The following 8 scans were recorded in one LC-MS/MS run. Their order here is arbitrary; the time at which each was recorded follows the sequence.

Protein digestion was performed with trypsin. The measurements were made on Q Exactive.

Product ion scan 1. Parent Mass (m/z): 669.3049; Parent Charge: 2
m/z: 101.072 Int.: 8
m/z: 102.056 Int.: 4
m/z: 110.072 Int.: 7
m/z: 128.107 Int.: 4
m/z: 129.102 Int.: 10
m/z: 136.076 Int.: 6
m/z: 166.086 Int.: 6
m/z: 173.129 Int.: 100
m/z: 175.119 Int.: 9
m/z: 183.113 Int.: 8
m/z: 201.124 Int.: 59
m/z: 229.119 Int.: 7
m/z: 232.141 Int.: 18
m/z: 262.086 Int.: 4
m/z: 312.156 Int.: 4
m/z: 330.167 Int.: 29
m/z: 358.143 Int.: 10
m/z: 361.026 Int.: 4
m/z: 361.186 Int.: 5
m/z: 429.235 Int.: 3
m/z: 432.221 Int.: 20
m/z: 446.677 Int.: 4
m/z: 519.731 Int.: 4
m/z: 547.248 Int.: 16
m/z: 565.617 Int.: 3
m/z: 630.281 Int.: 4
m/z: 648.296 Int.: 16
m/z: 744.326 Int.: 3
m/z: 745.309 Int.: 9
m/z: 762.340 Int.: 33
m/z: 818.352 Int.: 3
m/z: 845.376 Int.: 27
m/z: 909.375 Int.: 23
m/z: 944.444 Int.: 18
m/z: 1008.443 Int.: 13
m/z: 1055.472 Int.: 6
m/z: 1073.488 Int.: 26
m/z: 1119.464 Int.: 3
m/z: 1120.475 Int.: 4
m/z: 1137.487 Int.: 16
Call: TVEVM(+15.99)NTDAEGR
Certainty: confident
Peaks accounted for:
m/z: 101.072 Int.: 8 "unknown"
m/z: 102.056 Int.: 4 "Imm-E"
m/z: 110.072 Int.: 7 "unknown"
m/z: 128.107 Int.: 4 "unknown"
m/z: 129.102 Int.: 10 "unknown"
m/z: 136.076 Int.: 6 "unknown"
m/z: 166.086 Int.: 6 "unknown"
m/z: 173.129 Int.: 100 "a2+"
m/z: 175.119 Int.: 9 "y1+"
m/z: 183.113 Int.: 8 "b2-H2O+"
m/z: 201.124 Int.: 59 "b2+"
m/z: 229.119 Int.: 7 "int VE"
m/z: 232.141 Int.: 18 "y2+"
m/z: 262.086 Int.: 4 "int M(+15.99)N"
m/z: 312.156 Int.: 4 "b3-H2O+"
m/z: 330.167 Int.: 29 "b3+"
m/z: 358.143 Int.: 10 "unknown"
m/z: 361.026 Int.: 4 "unknown"
m/z: 361.186 Int.: 5 "y3+"
m/z: 429.235 Int.: 3 "b4+"
m/z: 432.221 Int.: 20 "y4+"
m/z: 446.677 Int.: 4 "y8-NH3++"
m/z: 519.731 Int.: 4 "unknown"
m/z: 547.248 Int.: 16 "y5+"
m/z: 565.617 Int.: 3 "unknown"
m/z: 630.281 Int.: 4 "y6-H2O+"
m/z: 648.296 Int.: 16 "y6+"
m/z: 744.326 Int.: 3 "y7-H2O+"
m/z: 745.309 Int.: 9 "y7-NH3+"
m/z: 762.340 Int.: 33 "y7+"
m/z: 818.352 Int.: 3 "unknown"
m/z: 845.376 Int.: 27 "y8-CH4SO+"
m/z: 909.375 Int.: 23 "y8+"
m/z: 944.444 Int.: 18 "y9-CH4SO+"
m/z: 1008.443 Int.: 13 "y9+"
m/z: 1055.472 Int.: 6 "unknown"
m/z: 1073.488 Int.: 26 "y10-CH4SO+"
m/z: 1119.464 Int.: 3 "unknown"
m/z: 1120.475 Int.: 4 "unknown"
m/z: 1137.487 Int.: 16 "y10+"
Recorded at 17.1 min

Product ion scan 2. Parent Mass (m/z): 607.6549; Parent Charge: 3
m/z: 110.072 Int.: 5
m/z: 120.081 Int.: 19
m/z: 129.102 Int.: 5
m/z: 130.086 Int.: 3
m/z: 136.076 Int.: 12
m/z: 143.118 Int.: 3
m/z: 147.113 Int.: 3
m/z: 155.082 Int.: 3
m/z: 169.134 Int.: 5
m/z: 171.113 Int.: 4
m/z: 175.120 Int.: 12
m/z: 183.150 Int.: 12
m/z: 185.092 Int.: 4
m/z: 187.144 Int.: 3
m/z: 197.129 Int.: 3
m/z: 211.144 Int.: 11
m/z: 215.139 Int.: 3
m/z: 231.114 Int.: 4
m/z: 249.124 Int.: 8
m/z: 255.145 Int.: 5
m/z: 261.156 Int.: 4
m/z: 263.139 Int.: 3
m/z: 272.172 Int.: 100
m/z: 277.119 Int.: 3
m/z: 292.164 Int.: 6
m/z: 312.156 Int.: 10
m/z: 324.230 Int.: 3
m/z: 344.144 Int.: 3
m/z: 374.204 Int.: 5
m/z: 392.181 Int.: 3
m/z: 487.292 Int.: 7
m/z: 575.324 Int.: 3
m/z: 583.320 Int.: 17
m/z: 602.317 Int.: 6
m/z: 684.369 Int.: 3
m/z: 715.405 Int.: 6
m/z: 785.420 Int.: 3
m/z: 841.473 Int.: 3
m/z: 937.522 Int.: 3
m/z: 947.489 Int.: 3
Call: LPIYLDYSATTPVDPR
Certainty: confident
Peaks accounted for:
m/z: 110.072 Int.: 5 "unknown"
m/z: 120.081 Int.: 19 "unknown"
m/z: 129.102 Int.: 5 "unknown"
m/z: 130.086 Int.: 3 "unknown"
m/z: 136.076 Int.: 12 "Imm-Y"
m/z: 143.118 Int.: 3 "unknown"
m/z: 147.113 Int.: 3 "unknown"
m/z: 155.082 Int.: 3 "unknown"
m/z: 169.134 Int.: 5 "int PV-CO"
m/z: 171.113 Int.: 4 "unknown"
m/z: 175.120 Int.: 12 "y1+"
m/z: 183.150 Int.: 12 "a2+"
m/z: 185.092 Int.: 4 "unknown"
m/z: 187.144 Int.: 3 "unknown"
m/z: 197.129 Int.: 3 "int PV"
m/z: 211.144 Int.: 11 "b2+"
m/z: 215.139 Int.: 3 "unknown"
m/z: 231.114 Int.: 4 "unknown"
m/z: 249.124 Int.: 8 "unknown"
m/z: 255.145 Int.: 5 "y2-NH3+"
m/z: 261.156 Int.: 4 "unknown"
m/z: 263.139 Int.: 3 "unknown"
m/z: 272.172 Int.: 100 "y2+"
m/z: 277.119 Int.: 3 "unknown"
m/z: 292.164 Int.: 6 "y5++"
m/z: 312.156 Int.: 10 "int PVD"
m/z: 324.230 Int.: 3 "b3+"
m/z: 344.144 Int.: 3 "unknown"
m/z: 374.204 Int.: 5 "unknown"
m/z: 392.181 Int.: 3 "int YLD"
m/z: 487.292 Int.: 7 "b4+"
m/z: 575.324 Int.: 3 "unknown"
m/z: 583.320 Int.: 17 "y5+"
m/z: 602.317 Int.: 6 "int PIYLD"
m/z: 684.369 Int.: 3 "y6+"
m/z: 715.405 Int.: 6 "b6+"
m/z: 785.420 Int.: 3 "y7+"
m/z: 841.473 Int.: 3 "unknown"
m/z: 937.522 Int.: 3 "unknown"
m/z: 947.489 Int.: 3 "b8-H2O+"
Recorded at 43.1 min

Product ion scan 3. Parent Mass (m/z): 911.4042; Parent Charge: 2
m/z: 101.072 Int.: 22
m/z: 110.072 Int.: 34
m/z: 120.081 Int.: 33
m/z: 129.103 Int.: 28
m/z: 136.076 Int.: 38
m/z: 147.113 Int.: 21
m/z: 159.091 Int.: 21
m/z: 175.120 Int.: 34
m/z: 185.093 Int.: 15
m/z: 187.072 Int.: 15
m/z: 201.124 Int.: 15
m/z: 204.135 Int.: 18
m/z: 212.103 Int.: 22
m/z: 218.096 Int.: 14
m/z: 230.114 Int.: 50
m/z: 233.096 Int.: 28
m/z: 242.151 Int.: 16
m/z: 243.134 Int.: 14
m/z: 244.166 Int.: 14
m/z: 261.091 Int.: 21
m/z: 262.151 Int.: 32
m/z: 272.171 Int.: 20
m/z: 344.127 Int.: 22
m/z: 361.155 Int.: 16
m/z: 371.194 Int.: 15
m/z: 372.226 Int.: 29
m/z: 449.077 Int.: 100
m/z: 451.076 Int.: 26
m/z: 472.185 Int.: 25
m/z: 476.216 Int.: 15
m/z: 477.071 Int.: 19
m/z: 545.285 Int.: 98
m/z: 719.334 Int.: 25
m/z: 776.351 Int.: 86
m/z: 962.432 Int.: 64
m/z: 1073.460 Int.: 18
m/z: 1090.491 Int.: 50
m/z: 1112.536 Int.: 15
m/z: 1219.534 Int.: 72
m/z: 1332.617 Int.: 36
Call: EMTQLEQWGC(+71.04)PWSR
Certainty: confident
Peaks accounted for:
m/z: 101.072 Int.: 22 "Imm-Q"
m/z: 110.072 Int.: 34 "unknown"
m/z: 120.081 Int.: 33 "unknown"
m/z: 129.103 Int.: 28 "unknown"
m/z: 136.076 Int.: 38 "unknown"
m/z: 147.113 Int.: 21 "unknown"
m/z: 159.091 Int.: 21 "Imm-W"
m/z: 175.120 Int.: 34 "y1+"
m/z: 185.093 Int.: 15 "unknown"
m/z: 187.072 Int.: 15 "unknown"
m/z: 201.124 Int.: 15 "unknown"
m/z: 204.135 Int.: 18 "unknown"
m/z: 212.103 Int.: 22 "int TQ-H2O"
m/z: 218.096 Int.: 14 "unknown"
m/z: 230.114 Int.: 50 "int TQ"
m/z: 233.096 Int.: 28 "a2+"
m/z: 242.151 Int.: 16 "int QL"
m/z: 243.134 Int.: 14 "int LE"
m/z: 244.166 Int.: 14 "unknown"
m/z: 261.091 Int.: 21 "b2+"
m/z: 262.151 Int.: 32 "y2+"
m/z: 272.171 Int.: 20 "unknown"
m/z: 344.127 Int.: 22 "b3-H2O+"
m/z: 361.155 Int.: 16 "int MTQ"
m/z: 371.194 Int.: 15 "int QLE"
m/z: 372.226 Int.: 29 "unknown"
m/z: 449.077 Int.: 100 "unknown"
m/z: 451.076 Int.: 26 "unknown"
m/z: 472.185 Int.: 25 "b4-H2O+"
m/z: 476.216 Int.: 15 "unknown"
m/z: 477.071 Int.: 19 "unknown"
m/z: 545.285 Int.: 98 "y4+"
m/z: 719.334 Int.: 25 "y5+"
m/z: 776.351 Int.: 86 "y6+"
m/z: 962.432 Int.: 64 "y7+"
m/z: 1073.460 Int.: 18 "y8-NH3+"
m/z: 1090.491 Int.: 50 "y8+"
m/z: 1112.536 Int.: 15 "unknown"
m/z: 1219.534 Int.: 72 "y9+"
m/z: 1332.617 Int.: 36 "y10+"
Recorded at 44.4 min

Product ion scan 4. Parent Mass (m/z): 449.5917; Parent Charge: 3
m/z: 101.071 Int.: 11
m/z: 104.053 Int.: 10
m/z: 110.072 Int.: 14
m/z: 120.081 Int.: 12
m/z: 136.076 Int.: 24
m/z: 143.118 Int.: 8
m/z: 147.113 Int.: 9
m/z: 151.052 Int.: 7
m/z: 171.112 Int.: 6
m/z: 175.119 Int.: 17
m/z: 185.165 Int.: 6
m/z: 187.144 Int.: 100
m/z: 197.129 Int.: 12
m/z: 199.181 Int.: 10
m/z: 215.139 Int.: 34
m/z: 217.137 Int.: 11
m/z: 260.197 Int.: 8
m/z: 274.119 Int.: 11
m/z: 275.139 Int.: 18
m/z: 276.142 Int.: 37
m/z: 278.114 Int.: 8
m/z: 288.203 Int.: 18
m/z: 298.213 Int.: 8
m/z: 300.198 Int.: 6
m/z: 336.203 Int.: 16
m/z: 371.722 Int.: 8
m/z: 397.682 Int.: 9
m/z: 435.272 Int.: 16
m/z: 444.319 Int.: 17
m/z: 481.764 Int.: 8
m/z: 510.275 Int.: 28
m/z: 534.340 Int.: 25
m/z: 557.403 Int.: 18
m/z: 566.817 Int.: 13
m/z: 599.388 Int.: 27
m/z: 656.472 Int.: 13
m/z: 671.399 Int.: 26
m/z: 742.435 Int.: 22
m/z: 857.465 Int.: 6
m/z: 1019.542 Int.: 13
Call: TLLGGYAHVFLR
Certainty: confident
Peaks accounted for:
m/z: 101.071 Int.: 11 "unknown"
m/z: 104.053 Int.: 10 "unknown"
m/z: 110.072 Int.: 14 "Imm-H"
m/z: 120.081 Int.: 12 "Imm-F"
m/z: 136.076 Int.: 24 "Imm-Y"
m/z: 143.118 Int.: 8 "int LG-CO"
m/z: 147.113 Int.: 9 "unknown"
m/z: 151.052 Int.: 7 "unknown"
m/z: 171.112 Int.: 6 "int LG"
m/z: 175.119 Int.: 17 "y1+"
m/z: 185.165 Int.: 6 "unknown"
m/z: 187.144 Int.: 100 "a2+"
m/z: 197.129 Int.: 12 "b2-H2O+"
m/z: 199.181 Int.: 10 "unknown"
m/z: 215.139 Int.: 34 "b2+"
m/z: 217.137 Int.: 11 "unknown"
m/z: 260.197 Int.: 8 "unknown"
m/z: 274.119 Int.: 11 "unknown"
m/z: 275.139 Int.: 18 "unknown"
m/z: 276.142 Int.: 37 "unknown"
m/z: 278.114 Int.: 8 "int GGY"
m/z: 288.203 Int.: 18 "y2+"
m/z: 298.213 Int.: 8 "unknown"
m/z: 300.198 Int.: 6 "unknown"
m/z: 336.203 Int.: 16 "y5++"
m/z: 371.722 Int.: 8 "y6++"
m/z: 397.682 Int.: 9 "unknown"
m/z: 435.272 Int.: 16 "y3+"
m/z: 444.319 Int.: 17 "unknown"
m/z: 481.764 Int.: 8 "y8++"
m/z: 510.275 Int.: 28 "y9++"
m/z: 534.340 Int.: 25 "y4+"
m/z: 557.403 Int.: 18 "unknown"
m/z: 566.817 Int.: 13 "y10++"
m/z: 599.388 Int.: 27 "unknown"
m/z: 656.472 Int.: 13 "unknown"
m/z: 671.399 Int.: 26 "y5+"
m/z: 742.435 Int.: 22 "y6+"
m/z: 857.465 Int.: 6 "unknown"
m/z: 1019.542 Int.: 13 "y9+"
Recorded at 42.8 min

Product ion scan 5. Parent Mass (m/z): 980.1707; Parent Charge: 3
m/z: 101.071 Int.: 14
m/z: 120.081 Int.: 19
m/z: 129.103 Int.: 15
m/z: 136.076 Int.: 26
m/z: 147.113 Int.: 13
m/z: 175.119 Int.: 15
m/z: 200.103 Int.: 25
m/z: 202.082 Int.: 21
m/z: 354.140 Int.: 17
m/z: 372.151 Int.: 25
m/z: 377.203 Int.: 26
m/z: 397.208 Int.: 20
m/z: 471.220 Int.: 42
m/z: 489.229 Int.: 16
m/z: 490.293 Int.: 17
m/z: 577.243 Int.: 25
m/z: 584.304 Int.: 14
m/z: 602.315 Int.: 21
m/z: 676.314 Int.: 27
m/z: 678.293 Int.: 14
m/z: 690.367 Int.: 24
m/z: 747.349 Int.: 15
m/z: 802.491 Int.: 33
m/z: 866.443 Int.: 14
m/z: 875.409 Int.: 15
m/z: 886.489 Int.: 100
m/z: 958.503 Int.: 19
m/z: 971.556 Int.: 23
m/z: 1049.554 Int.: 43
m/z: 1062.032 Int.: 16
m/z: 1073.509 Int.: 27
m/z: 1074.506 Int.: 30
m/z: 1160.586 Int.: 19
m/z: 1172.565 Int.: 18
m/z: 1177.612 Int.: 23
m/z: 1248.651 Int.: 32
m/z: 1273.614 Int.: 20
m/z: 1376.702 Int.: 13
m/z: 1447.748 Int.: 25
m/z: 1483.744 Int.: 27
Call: NSTSVIITPGYGMAVAQAQYPVAEITEK
Certainty: confident
Peaks accounted for:
m/z: 101.071 Int.: 14 "Imm-Q"
m/z: 120.081 Int.: 19 "unknown"
m/z: 129.103 Int.: 15 "y1-H2O+"
m/z: 136.076 Int.: 26 "Imm-Y"
m/z: 147.113 Int.: 13 "y1+"
m/z: 175.119 Int.: 15 "unknown"
m/z: 200.103 Int.: 25 "int AQ"
m/z: 202.082 Int.: 21 "b2+"
m/z: 354.140 Int.: 17 "unknown"
m/z: 372.151 Int.: 25 "b4-H2O+"
m/z: 377.203 Int.: 26 "y3+"
m/z: 397.208 Int.: 20 "int PVAE"
m/z: 471.220 Int.: 42 "b5-H2O+"
m/z: 489.229 Int.: 16 "b5+"
m/z: 490.293 Int.: 17 "y4+"
m/z: 577.243 Int.: 25 "int PGYGMA"
m/z: 584.304 Int.: 14 "b6-H2O+"
m/z: 602.315 Int.: 21 "b6+"
m/z: 676.314 Int.: 27 "unknown"
m/z: 678.293 Int.: 14 "unknown"
m/z: 690.367 Int.: 24 "y6+"
m/z: 747.349 Int.: 15 "unknown"
m/z: 802.491 Int.: 33 "unknown"
m/z: 866.443 Int.: 14 "y16-NH3++"
m/z: 875.409 Int.: 15 "unknown"
m/z: 886.489 Int.: 100 "y8+"
m/z: 958.503 Int.: 19 "unknown"
m/z: 971.556 Int.: 23 "unknown"
m/z: 1049.554 Int.: 43 "y9+"
m/z: 1062.032 Int.: 16 "y20++"
m/z: 1073.509 Int.: 27 "unknown"
m/z: 1074.506 Int.: 30 "unknown"
m/z: 1160.586 Int.: 19 "y10-NH3+"
m/z: 1172.565 Int.: 18 "unknown"
m/z: 1177.612 Int.: 23 "y10+"
m/z: 1248.651 Int.: 32 "y11+"
m/z: 1273.614 Int.: 20 "unknown"
m/z: 1376.702 Int.: 13 "y12+"
m/z: 1447.748 Int.: 25 "y13+"
m/z: 1483.744 Int.: 27 "unknown"
Recorded at 48.1 min

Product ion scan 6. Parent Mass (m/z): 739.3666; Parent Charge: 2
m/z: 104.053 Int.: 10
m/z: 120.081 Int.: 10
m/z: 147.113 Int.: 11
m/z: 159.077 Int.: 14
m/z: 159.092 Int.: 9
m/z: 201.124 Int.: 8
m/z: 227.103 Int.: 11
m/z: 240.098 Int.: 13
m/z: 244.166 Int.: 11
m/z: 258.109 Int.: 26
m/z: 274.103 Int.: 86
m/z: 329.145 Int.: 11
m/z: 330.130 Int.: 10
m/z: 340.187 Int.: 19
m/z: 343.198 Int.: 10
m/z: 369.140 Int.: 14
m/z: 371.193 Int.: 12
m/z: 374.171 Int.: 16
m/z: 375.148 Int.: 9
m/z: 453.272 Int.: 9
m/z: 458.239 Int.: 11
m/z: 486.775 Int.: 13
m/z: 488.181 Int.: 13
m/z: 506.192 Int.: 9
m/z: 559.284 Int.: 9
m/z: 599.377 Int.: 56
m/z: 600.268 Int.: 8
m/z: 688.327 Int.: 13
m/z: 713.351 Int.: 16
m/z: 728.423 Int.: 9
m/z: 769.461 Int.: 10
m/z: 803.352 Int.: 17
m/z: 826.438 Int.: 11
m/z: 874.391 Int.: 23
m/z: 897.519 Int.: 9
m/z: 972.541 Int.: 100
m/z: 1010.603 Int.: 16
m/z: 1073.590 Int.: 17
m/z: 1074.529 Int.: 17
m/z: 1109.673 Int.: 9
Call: TGDMTPFEPELLK
Certainty: confident
Peaks accounted for:
m/z: 104.053 Int.: 10 "Imm-M"
m/z: 120.081 Int.: 10 "Imm-F"
m/z: 147.113 Int.: 11 "y1+"
m/z: 159.077 Int.: 14 "b2+"
m/z: 159.092 Int.: 9 "unknown"
m/z: 201.124 Int.: 8 "unknown"
m/z: 227.103 Int.: 11 "int EP"
m/z: 240.098 Int.: 13 "unknown"
m/z: 244.166 Int.: 11 "unknown"
m/z: 258.109 Int.: 26 "unknown"
m/z: 274.103 Int.: 86 "b3+"
m/z: 329.145 Int.: 11 "unknown"
m/z: 330.130 Int.: 10 "unknown"
m/z: 340.187 Int.: 19 "int PEL"
m/z: 343.198 Int.: 10 "unknown"
m/z: 369.140 Int.: 14 "unknown"
m/z: 371.193 Int.: 12 "unknown"
m/z: 374.171 Int.: 16 "int PFE"
m/z: 375.148 Int.: 9 "unknown"
m/z: 453.272 Int.: 9 "int PELL"
m/z: 458.239 Int.: 11 "unknown"
m/z: 486.775 Int.: 13 "y8++"
m/z: 488.181 Int.: 13 "b5-H2O+"
m/z: 506.192 Int.: 9 "b5+"
m/z: 559.284 Int.: 9 "unknown"
m/z: 599.377 Int.: 56 "y5+"
m/z: 600.268 Int.: 8 "int PFEPE"
m/z: 688.327 Int.: 13 "unknown"
m/z: 713.351 Int.: 16 "int PFEPEL"
m/z: 728.423 Int.: 9 "y6+"
m/z: 769.461 Int.: 10 "unknown"
m/z: 803.352 Int.: 17 "unknown"
m/z: 826.438 Int.: 11 "unknown"
m/z: 874.391 Int.: 23 "unknown"
m/z: 897.519 Int.: 9 "unknown"
m/z: 972.541 Int.: 100 "y8+"
m/z: 1010.603 Int.: 16 "unknown"
m/z: 1073.590 Int.: 17 "y9+"
m/z: 1074.529 Int.: 17 "unknown"
m/z: 1109.673 Int.: 9 "unknown"
Recorded at 43.0 min

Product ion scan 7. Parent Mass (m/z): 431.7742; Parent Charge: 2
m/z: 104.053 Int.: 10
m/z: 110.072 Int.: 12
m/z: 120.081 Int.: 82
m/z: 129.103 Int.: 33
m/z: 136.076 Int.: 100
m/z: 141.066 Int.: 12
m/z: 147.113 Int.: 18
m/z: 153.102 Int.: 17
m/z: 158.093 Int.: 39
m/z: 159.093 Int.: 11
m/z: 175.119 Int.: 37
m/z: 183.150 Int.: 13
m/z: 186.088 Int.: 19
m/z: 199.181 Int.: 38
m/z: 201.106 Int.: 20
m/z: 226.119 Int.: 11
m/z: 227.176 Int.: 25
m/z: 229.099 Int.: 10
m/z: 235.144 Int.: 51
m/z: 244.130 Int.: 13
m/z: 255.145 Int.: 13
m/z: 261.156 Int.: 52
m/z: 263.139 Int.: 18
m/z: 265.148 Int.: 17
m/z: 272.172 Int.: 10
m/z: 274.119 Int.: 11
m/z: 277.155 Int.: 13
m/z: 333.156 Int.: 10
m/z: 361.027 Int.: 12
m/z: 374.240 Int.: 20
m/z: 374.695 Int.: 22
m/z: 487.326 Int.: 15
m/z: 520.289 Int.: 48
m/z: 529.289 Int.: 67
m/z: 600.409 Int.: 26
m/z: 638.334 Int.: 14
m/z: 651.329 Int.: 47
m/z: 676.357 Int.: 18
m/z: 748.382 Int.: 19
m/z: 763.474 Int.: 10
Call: VYLLINK
Certainty: confident
Peaks accounted for:
m/z: 104.053 Int.: 10 "unknown"
m/z: 110.072 Int.: 12 "unknown"
m/z: 120.081 Int.: 82 "unknown"
m/z: 129.103 Int.: 33 "y1-H2O+"
m/z: 136.076 Int.: 100 "Imm-Y"
m/z: 141.066 Int.: 12 "unknown"
m/z: 147.113 Int.: 18 "y1+"
m/z: 153.102 Int.: 17 "unknown"
m/z: 158.093 Int.: 39 "unknown"
m/z: 159.093 Int.: 11 "unknown"
m/z: 175.119 Int.: 37 "unknown"
m/z: 183.150 Int.: 13 "unknown"
m/z: 186.088 Int.: 19 "unknown"
m/z: 199.181 Int.: 38 "unknown"
m/z: 201.106 Int.: 20 "unknown"
m/z: 226.119 Int.: 11 "unknown"
m/z: 227.176 Int.: 25 "unknown"
m/z: 229.099 Int.: 10 "unknown"
m/z: 235.144 Int.: 51 "a2+"
m/z: 244.130 Int.: 13 "y2-NH3+"
m/z: 255.145 Int.: 13 "unknown"
m/z: 261.156 Int.: 52 "y2+"
m/z: 263.139 Int.: 18 "b2+"
m/z: 265.148 Int.: 17 "unknown"
m/z: 272.172 Int.: 10 "unknown"
m/z: 274.119 Int.: 11 "unknown"
m/z: 277.155 Int.: 13 "unknown"
m/z: 333.156 Int.: 10 "unknown"
m/z: 361.027 Int.: 12 "unknown"
m/z: 374.240 Int.: 20 "y3+"
m/z: 374.695 Int.: 22 "unknown"
m/z: 487.326 Int.: 15 "y4+"
m/z: 520.289 Int.: 48 "unknown"
m/z: 529.289 Int.: 67 "unknown"
m/z: 600.409 Int.: 26 "y5+"
m/z: 638.334 Int.: 14 "unknown"
m/z: 651.329 Int.: 47 "unknown"
m/z: 676.357 Int.: 18 "unknown"
m/z: 748.382 Int.: 19 "unknown"
m/z: 763.474 Int.: 10 "y6+"
Recorded at 32.1 min

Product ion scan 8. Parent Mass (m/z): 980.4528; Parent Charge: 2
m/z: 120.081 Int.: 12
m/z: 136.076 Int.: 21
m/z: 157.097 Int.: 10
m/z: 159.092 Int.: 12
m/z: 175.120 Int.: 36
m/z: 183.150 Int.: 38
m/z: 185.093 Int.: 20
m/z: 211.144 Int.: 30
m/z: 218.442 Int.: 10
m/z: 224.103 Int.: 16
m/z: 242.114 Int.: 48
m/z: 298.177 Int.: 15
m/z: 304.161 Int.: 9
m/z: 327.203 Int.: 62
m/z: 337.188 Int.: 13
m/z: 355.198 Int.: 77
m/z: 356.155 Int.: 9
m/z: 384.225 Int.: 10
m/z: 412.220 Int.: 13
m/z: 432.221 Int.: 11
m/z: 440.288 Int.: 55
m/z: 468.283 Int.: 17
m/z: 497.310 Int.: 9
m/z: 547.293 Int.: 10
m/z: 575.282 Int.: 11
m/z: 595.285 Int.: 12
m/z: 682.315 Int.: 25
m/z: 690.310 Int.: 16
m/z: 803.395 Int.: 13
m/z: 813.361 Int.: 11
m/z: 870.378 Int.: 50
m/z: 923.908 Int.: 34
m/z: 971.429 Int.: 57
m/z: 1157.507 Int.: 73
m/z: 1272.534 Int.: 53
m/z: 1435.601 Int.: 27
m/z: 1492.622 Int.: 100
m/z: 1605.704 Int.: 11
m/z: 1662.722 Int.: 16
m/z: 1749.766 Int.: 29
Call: LPSGIGYDWTGMSYQER
Certainty: confident
Peaks accounted for:
m/z: 120.081 Int.: 12 "unknown"
m/z: 136.076 Int.: 21 "Imm-Y"
m/z: 157.097 Int.: 10 "int PS-CO"
m/z: 159.092 Int.: 12 "Imm-W"
m/z: 175.120 Int.: 36 "y1+"
m/z: 183.150 Int.: 38 "a2+"
m/z: 185.093 Int.: 20 "int PS"
m/z: 211.144 Int.: 30 "b2+"
m/z: 218.442 Int.: 10 "unknown"
m/z: 224.103 Int.: 16 "int PSG-H2O"
m/z: 242.114 Int.: 48 "int PSG"
m/z: 298.177 Int.: 15 "b3+"
m/z: 304.161 Int.: 9 "y2+"
m/z: 327.203 Int.: 62 "a4+"
m/z: 337.188 Int.: 13 "b4-H2O+"
m/z: 355.198 Int.: 77 "b4+"
m/z: 356.155 Int.: 9 "unknown"
m/z: 384.225 Int.: 10 "unknown"
m/z: 412.220 Int.: 13 "int PSGIG"
m/z: 432.221 Int.: 11 "y3+"
m/z: 440.288 Int.: 55 "a5+"
m/z: 468.283 Int.: 17 "b5+"
m/z: 497.310 Int.: 9 "unknown"
m/z: 547.293 Int.: 10 "unknown"
m/z: 575.282 Int.: 11 "int PSGIGY"
m/z: 595.285 Int.: 12 "y4+"
m/z: 682.315 Int.: 25 "y5+"
m/z: 690.310 Int.: 16 "unknown"
m/z: 803.395 Int.: 13 "b8+"
m/z: 813.361 Int.: 11 "y6+"
m/z: 870.378 Int.: 50 "y7+"
m/z: 923.908 Int.: 34 "y16++"
m/z: 971.429 Int.: 57 "y8+"
m/z: 1157.507 Int.: 73 "y9+"
m/z: 1272.534 Int.: 53 "y10+"
m/z: 1435.601 Int.: 27 "y11+"
m/z: 1492.622 Int.: 100 "y12+"
m/z: 1605.704 Int.: 11 "y13+"
m/z: 1662.722 Int.: 16 "y14+"
m/z: 1749.766 Int.: 29 "y15+"
Recorded at 43.5 min